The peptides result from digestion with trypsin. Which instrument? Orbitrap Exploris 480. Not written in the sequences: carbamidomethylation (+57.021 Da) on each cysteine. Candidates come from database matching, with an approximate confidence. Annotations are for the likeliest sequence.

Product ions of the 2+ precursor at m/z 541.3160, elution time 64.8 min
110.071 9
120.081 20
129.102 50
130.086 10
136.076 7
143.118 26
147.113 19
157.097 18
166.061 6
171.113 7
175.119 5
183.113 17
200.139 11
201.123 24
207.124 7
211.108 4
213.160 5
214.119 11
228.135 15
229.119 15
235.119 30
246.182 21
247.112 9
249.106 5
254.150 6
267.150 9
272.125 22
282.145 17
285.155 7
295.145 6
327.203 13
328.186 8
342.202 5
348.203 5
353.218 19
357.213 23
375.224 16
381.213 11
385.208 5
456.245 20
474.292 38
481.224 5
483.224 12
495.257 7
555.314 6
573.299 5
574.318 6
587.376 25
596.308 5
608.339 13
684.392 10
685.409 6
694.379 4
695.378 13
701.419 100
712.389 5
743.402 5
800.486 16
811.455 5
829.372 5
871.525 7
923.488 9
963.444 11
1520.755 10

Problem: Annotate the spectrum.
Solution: 129.102 -> y1-H2O, 130.086 -> y1-NH3, 143.118 -> VA-CO internal, 147.113 -> y1, 171.113 -> VA internal, 183.113 -> a2, 200.139 -> NI-CO internal, 201.123 -> VE-CO internal, 211.108 -> b2, 213.160 -> IV internal, 214.119 -> VN internal, 228.135 -> NI internal, 229.119 -> VE internal, 246.182 -> y2, 254.150 -> a3, 282.145 -> b3, 285.155 -> AVN internal, 327.203 -> VNI internal, 328.186 -> VEV internal, 342.202 -> IVE internal, 353.218 -> a4, 357.213 -> y3-H2O, 375.224 -> y3, 381.213 -> b4, 456.245 -> NIVE internal, 474.292 -> y4, 495.257 -> b5, 587.376 -> y5, 608.339 -> b6, 684.392 -> y6-NH3, 701.419 -> y6, 800.486 -> y7, 871.525 -> y8

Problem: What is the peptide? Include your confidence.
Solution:
- (pyro)-QVAVNIVEVK (0.99)

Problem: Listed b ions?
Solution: b2, b3, b4, b5 and b6.

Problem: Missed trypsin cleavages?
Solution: Zero missed sites.